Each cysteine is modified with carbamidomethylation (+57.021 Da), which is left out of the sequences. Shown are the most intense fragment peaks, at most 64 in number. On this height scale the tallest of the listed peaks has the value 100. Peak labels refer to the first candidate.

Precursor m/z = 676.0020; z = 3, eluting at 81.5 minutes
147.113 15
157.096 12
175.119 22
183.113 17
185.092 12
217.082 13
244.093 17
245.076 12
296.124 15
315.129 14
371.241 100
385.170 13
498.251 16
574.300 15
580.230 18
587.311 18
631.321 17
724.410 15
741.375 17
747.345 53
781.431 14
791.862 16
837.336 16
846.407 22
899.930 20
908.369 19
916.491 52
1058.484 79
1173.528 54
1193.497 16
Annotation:
175.119 y1
371.241 y3
587.311 y5
747.345 y6
846.407 y7
1058.484 y9
1173.528 y10
899.930 y16++
631.321 b13-H2O++
157.096 int(PS-CO)
185.092 int(PS)
217.082 int(SE)
385.170 int(PSEA)
498.251 int(PSEAL)
Candidate: GAVPSEALKDPDVCTDPVR - 90%
Chemical formula: C85H140N24O31S
Calculated mass: 2024.9837 Da
Precursor mass error: +0.2 ppm
Explained intensity: 61%
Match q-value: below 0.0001
Measured neutral mass: 2024.984 Da

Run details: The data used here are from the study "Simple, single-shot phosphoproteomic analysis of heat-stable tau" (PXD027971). The study's record names Macaca mulatta and Rattus norvegicus. Sample details: material: dorsolateral prefrontal cortex; time: 7 years of age; age group: young; extract: heat-stable fraction, total lysate (unenriched). The proteins were cleaved with trypsin. Instrument: Q Exactive.